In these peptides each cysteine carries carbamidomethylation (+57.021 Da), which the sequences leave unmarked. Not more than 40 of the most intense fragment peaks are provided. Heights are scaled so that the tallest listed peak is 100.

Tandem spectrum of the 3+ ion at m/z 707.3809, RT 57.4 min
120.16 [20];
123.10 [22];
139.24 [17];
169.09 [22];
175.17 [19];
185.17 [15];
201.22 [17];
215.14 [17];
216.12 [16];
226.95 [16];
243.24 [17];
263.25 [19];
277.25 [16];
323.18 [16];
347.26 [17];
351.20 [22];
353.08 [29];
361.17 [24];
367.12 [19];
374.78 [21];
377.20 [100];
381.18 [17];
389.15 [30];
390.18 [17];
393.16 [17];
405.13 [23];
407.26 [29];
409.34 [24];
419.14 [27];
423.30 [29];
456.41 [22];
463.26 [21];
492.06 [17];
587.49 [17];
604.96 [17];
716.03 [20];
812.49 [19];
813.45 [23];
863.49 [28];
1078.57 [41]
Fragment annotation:
361.17 → y3 +DVK
863.49 → y7
1078.57 → y9 +SQ
243.24 → b2 +QN
813.45 → b7-NH3
215.14 → a2
587.49 → y5 or y10-H2O^2+
120.16 → imm(F)
Best hit: QNFPELTVLSQFEIIDVK
Certainty: fairly confident, 90%
Modifications: none
Calculated mass: 2119.1201 Da
Precursor mass error: +0.4 ppm
Intensity explained: 20%
Backbone bonds with an ion: 4 of 17
Protein match: Flagellar biosynthesis protein FlhA (flhA, P57335)
Position in protein: 668-685

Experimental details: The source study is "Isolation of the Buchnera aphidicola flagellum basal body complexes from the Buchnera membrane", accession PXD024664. The analysed material came from Buchnera aphidicola str. APS (Acyrthosiphon pisum). The sample: strain: APS (symbiont of Acyrthosiphon pisum); material: Buchnera cells isolated from pea aphids; host: Acyrthosiphon pisum line LSR1, 4th instar. Peptides were produced with trypsin as the protease. Mass spectrometer: Orbitrap Fusion. The fragment scans are low resolution (about ±0.5 m/z).